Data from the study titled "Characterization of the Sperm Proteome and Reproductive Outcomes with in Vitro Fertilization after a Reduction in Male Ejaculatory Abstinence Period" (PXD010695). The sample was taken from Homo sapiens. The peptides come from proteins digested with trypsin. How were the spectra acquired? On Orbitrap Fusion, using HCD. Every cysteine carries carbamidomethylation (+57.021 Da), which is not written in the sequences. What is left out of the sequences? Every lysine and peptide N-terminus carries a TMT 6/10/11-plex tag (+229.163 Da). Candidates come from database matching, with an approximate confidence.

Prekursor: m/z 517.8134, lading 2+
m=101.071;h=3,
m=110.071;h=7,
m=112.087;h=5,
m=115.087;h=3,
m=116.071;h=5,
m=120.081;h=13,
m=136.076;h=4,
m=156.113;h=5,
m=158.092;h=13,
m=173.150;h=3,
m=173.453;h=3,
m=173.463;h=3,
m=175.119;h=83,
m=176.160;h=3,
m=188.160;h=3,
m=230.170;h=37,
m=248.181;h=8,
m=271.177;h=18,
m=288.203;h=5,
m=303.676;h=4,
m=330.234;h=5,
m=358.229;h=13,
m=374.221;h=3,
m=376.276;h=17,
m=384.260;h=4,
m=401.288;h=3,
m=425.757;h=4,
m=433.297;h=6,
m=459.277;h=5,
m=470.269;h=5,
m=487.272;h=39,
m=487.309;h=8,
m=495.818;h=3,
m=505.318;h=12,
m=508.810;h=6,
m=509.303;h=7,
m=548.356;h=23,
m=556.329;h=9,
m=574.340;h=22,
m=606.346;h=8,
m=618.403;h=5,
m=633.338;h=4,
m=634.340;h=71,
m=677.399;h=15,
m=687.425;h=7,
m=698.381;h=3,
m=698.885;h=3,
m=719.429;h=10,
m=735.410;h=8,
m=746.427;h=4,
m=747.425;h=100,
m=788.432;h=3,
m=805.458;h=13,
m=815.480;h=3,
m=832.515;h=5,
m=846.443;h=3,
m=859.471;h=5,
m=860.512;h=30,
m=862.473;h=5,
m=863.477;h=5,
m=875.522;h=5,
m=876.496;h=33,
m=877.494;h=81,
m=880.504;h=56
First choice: GAEFLLR (high, 98%)
Molecular formula: C45[13C]4H80N11[15N]O12
Calculated monoisotopic mass: 1033.6123 Da
Matched intensity: 57%
Backbone bonds with an ion: 5 of 6
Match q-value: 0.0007
From protein: Voltage-dependent calcium channel gamma-6 subunit (CACNG6, Q9BXT2)
Taxon: Homo sapiens
Residues whose order the peaks leave open: G1-A2
Labelled peaks:
m=101.071;h=3 = ?,
m=110.071;h=7 = ?,
m=112.087;h=5 = immonium R-NH3,
m=115.087;h=3 = ?,
m=116.071;h=5 = ?,
m=120.081;h=13 = immonium F,
m=136.076;h=4 = ?,
m=156.113;h=5 = ?,
m=158.092;h=13 = y1-NH3,
m=173.150;h=3 = ?,
m=173.453;h=3 = ?,
m=173.463;h=3 = ?,
m=175.119;h=83 = y1,
m=176.160;h=3 = ?,
m=188.160;h=3 = ?,
m=230.170;h=37 = tag ion,
m=248.181;h=8 = ?,
m=271.177;h=18 = y2-NH3,
m=288.203;h=5 = y2,
m=303.676;h=4 = ?,
m=330.234;h=5 = a2,
m=358.229;h=13 = b2,
m=374.221;h=3 = ?,
m=376.276;h=17 = ?,
m=384.260;h=4 = y3-NH3,
m=401.288;h=3 = y3,
m=425.757;h=4 = ?,
m=433.297;h=6 = ?,
m=459.277;h=5 = a3,
m=470.269;h=5 = ?,
m=487.272;h=39 = b3,
m=487.309;h=8 = ?,
m=495.818;h=3 = ?,
m=505.318;h=12 = ?,
m=508.810;h=6 = parent-H2O^2,
m=509.303;h=7 = parent-NH3^2,
m=548.356;h=23 = y4,
m=556.329;h=9 = ?,
m=574.340;h=22 = ?,
m=606.346;h=8 = a4,
m=618.403;h=5 = ?,
m=633.338;h=4 = ?,
m=634.340;h=71 = b4,
m=677.399;h=15 = y5,
m=687.425;h=7 = ?,
m=698.381;h=3 = ?,
m=698.885;h=3 = ?,
m=719.429;h=10 = a5,
m=735.410;h=8 = ?,
m=746.427;h=4 = ?,
m=747.425;h=100 = b5,
m=788.432;h=3 = ?,
m=805.458;h=13 = ?,
m=815.480;h=3 = ?,
m=832.515;h=5 = a6,
m=846.443;h=3 = ?,
m=859.471;h=5 = ?,
m=860.512;h=30 = b6,
m=862.473;h=5 = ?,
m=863.477;h=5 = ?,
m=875.522;h=5 = ?,
m=876.496;h=33 = ?,
m=877.494;h=81 = ?,
m=880.504;h=56 = ?